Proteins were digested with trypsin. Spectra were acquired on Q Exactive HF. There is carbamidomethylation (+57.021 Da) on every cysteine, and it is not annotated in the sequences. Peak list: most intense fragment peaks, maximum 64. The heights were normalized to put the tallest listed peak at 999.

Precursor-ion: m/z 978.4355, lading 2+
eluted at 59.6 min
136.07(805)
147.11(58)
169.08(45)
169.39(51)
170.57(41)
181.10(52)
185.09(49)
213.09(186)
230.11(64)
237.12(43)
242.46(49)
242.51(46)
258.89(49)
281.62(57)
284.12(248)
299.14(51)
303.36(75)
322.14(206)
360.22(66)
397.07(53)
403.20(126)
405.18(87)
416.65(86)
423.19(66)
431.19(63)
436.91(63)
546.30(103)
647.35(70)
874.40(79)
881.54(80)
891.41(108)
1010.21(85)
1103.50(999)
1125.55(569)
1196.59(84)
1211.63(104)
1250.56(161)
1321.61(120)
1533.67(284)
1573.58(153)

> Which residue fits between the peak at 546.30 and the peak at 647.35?
Observed 101.05, residue mass 101.05, matched to threonine (T).

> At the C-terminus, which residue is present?
Lysine (K)

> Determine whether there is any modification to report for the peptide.
Modifications to report: none.

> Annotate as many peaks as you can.
1103.50 y9 | 136.07 immonium Y | 1533.67 y13 | 284.12 PDA internal | 322.14 b3 | 213.09 PD internal | 1250.56 y10 | 1321.61 y11 | 891.41 y7 | 546.30 y4 | 405.18 b4-H2O | 647.35 y5 | 360.22 y3 | 423.19 b4 | 431.19 PDAF internal | 147.11 y1 | 185.09 PD-CO internal

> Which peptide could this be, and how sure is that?
  TGYTPDAFPDDETWNVK (0.99)

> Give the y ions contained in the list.
y1, y3, y4, y5, y7, y9, y10, y11 and y13.

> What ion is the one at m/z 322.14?
The peak at m/z 322.14 is the ion b3, which here means the first 3 residues (TGY), charge 1+.